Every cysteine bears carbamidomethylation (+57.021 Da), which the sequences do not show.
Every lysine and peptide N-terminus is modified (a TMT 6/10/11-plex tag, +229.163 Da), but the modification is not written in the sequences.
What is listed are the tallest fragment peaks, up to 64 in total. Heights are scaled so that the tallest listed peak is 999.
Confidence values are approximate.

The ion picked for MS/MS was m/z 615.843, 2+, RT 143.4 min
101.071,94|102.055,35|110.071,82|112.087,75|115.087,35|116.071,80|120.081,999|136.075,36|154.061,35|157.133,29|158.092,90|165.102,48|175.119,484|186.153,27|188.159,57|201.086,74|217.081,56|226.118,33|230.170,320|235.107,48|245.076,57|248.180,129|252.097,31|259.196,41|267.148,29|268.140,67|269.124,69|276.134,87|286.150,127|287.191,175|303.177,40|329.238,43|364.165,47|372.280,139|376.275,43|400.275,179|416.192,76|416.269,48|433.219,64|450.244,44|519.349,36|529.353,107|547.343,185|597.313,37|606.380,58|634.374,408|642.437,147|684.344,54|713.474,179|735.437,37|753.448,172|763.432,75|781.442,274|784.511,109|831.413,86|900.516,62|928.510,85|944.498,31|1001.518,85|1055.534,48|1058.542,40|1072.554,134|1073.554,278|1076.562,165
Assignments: 101.071 immonium Q, 112.087 immonium R-NH3, 120.081 immonium F, 158.092 y1-NH3, 175.119 y1, 230.170 intact tag, 235.107 internal FS, 259.196 a1, 276.134 internal FQ, 286.150 y2-NH3, 287.191 b1, 303.177 y2, 372.280 a2, 400.275 b2, 433.219 y3-NH3, 450.244 y3, 519.349 a3, 547.343 b3, 597.313 y4, 606.380 a4, 634.374 b4, 684.344 y5, 753.448 a5, 763.432 b5-H2O, 781.442 b5, 831.413 y6, 900.516 a6, 928.510 b6, 944.498 y7
Call: GIFSFFQR
How sure: near certain, 99%
PTMs: only the fixed ones; Monoisotopic mass: 1229.6760 Da; Share of listed intensity explained: 64%; Bonds covered: 7 of 7; From protein: Cordon-bleu protein-like 1 (Cobll1, Q3UMF0); Location: 283-290; Protein's organism: Mus musculus; Precursor neutral mass: 1229.671 Da

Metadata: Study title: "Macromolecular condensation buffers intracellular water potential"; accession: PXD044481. Species of origin: Mus musculus. Conditions of this sample: material: primary lung fibroblasts; tmt channels: control, hypoosmotic, hyperosmotic, low temperature, high temperature (duplicates) mixed in one run. Cleaved with trypsin. Tandem mass spectra were obtained on Q Exactive by means of HCD fragmentation.